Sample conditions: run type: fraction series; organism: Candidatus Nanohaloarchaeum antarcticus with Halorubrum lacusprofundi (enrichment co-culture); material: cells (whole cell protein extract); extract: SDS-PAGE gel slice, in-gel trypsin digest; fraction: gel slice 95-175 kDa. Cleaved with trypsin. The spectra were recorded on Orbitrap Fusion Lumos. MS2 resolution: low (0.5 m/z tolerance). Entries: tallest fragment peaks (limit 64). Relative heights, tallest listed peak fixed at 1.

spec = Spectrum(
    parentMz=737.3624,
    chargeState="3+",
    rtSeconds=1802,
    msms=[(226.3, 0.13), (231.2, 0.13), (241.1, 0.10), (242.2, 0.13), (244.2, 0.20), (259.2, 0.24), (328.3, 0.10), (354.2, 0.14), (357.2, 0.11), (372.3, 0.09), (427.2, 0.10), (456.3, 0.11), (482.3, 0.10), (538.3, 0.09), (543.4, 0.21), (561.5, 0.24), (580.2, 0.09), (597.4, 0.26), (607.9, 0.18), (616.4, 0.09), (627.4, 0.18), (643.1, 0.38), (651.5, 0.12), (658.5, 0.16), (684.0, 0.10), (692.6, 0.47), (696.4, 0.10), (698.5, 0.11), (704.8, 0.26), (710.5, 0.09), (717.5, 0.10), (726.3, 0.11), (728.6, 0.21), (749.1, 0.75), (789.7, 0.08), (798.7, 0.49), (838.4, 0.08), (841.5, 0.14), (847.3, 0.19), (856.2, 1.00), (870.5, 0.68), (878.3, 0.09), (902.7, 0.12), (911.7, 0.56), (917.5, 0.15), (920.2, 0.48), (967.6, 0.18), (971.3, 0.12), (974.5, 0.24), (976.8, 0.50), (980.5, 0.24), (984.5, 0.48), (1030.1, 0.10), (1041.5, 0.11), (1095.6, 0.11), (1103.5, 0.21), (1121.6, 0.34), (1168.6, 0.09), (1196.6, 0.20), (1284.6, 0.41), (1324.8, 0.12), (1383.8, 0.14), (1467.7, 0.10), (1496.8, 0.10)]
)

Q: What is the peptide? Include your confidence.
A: {"EELQDVLVYHNPDDGNKPK": 0.99}

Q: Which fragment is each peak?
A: [(244.2, "y2"), (543.4, "y5"), (658.5, "y6"), (870.5, "y8"), (984.5, "y9"), (1121.6, "y10"), (561.5, "y10++"), (1284.6, "y11"), (643.1, "y11++"), (1383.8, "y12"), (692.6, "y12++"), (1496.8, "y13"), (749.1, "y13++"), (798.7, "y14++"), (856.2, "y15++"), (976.8, "y17++"), (651.5, "y17+++"), (259.2, "b2"), (226.3, "y2-H2O"), (241.1, "b2-H2O"), (482.3, "b4-H2O"), (597.4, "b5-H2O"), (696.4, "b6-H2O"), (710.5, "b12-H2O++"), (231.2, "a2"), (354.2, "b3-H2O or y3-H2O"), (372.3, "b3 or y3"), (920.2, "y16++ or b16++")]

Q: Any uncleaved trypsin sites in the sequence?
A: None.

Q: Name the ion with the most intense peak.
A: It is y15++ at m/z 856.2: the last 15 residues (DVLVYHNPDDGNKPK), charge 2+.

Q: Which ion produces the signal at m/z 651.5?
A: That peak, m/z 651.5, is y17+++: the last 17 residues (LQDVLVYHNPDDGNKPK), charge 3+.

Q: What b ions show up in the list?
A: b2.